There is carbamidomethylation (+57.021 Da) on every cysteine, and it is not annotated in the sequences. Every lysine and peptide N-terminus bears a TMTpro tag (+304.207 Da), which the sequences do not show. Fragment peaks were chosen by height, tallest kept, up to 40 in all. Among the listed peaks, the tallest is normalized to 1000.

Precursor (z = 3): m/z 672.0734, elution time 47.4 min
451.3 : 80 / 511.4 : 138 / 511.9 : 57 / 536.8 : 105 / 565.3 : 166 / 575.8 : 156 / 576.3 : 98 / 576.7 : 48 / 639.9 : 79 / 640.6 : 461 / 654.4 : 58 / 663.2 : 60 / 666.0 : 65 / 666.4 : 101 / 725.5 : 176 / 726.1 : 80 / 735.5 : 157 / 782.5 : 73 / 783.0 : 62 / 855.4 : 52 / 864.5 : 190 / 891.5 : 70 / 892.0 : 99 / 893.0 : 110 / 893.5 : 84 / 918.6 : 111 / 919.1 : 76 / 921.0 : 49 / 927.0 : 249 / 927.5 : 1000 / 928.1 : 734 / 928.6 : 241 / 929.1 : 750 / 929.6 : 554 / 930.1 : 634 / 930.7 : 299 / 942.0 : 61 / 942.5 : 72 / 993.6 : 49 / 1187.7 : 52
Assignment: GQVKEEGINK
Match probability: 0.99
Formula: C70[13C]21H155N17[15N]6O26
Monoisotopic mass: 2013.2040 Da
Matched intensity: 22%
Backbone bonds with an ion: 5 of 9
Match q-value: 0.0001
Organism: Homo sapiens
Residues whose order the peaks leave open: G1-K4, G7-I8
Fragment annotation: 640.6 = b(6)++, 864.5 = y(5), 725.5 = b(8)++, 565.3 = y(2), 735.5 = y(4), 575.8 = b(5)++, 511.4 = b(4)++, 666.4 = precursor-H2O+++, 451.3 = y(1), 782.5 = b(9)++, 993.6 = y(6)

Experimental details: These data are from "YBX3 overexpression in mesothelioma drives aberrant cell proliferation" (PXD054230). Organism of origin: Homo sapiens. Conditions of this sample: material: cultured cells; mixed conditions: mesothelioma patient-derived cell lines 7T, 8T, 13T and healthy primary control cells. Protease: trypsin. Instrument: Orbitrap Fusion Lumos (fragmentation by CID). The fragment scans are low resolution (about ±0.5 m/z).